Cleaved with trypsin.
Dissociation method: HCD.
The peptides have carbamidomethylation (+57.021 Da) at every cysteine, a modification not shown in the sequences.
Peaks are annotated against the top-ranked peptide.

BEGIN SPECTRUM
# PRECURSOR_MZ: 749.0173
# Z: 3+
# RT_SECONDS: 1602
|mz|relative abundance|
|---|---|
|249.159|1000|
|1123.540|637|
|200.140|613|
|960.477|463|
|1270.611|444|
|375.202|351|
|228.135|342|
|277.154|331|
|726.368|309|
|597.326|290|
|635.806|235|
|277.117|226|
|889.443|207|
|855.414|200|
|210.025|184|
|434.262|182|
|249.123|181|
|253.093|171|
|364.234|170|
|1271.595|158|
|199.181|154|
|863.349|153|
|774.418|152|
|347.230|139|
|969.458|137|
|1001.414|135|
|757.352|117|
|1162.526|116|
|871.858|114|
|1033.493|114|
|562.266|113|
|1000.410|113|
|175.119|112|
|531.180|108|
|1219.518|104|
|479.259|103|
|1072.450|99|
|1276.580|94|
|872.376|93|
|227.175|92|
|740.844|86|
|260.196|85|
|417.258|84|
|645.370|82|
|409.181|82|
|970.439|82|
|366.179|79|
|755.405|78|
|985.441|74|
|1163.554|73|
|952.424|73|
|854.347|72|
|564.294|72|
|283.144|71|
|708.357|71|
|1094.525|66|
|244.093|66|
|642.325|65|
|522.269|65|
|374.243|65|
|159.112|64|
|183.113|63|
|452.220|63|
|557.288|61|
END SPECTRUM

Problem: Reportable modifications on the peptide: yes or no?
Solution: No, none to report.

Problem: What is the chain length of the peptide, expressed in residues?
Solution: The peptide has 18 residues.

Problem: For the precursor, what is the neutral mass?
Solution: Applying (m/z − 1.00728) × 3 yields 2244.030 Da.

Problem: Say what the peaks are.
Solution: {"y2 +IK": 260.196, "y3 +S": 347.230, "y4 +S": 434.262, "y5 +Y": 597.326, "y6 +E": 726.368, "y7 +E": 855.414, "y8 +N": 969.458, "y14 2+": 871.858, "b2 +YI": 277.154, "b6": 755.405, "b8 +YD": 1033.493, "b9 +E": 1162.526, "b10 +N": 1276.580, "y6-H2O": 708.357, "y8-NH3": 952.424, "y14-NH3 2+": 863.349, "a2": 249.159, "internal IIH": 364.234, "internal IHD": 366.179, "internal IIHD": 479.259, "internal HDYD": 531.180}

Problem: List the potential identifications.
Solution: YIIIHDYDENNEEYSSIK (confidence 0.99)

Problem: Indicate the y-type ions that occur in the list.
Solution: y2, y3, y4, y5, y6, y7, y8 and y14.

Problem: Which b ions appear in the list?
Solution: b2, b6, b8, b9 and b10.

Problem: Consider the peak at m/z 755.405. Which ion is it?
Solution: For m/z 755.405, the assignment is b6: the first 6 residues (YIIIHD), charge 1+.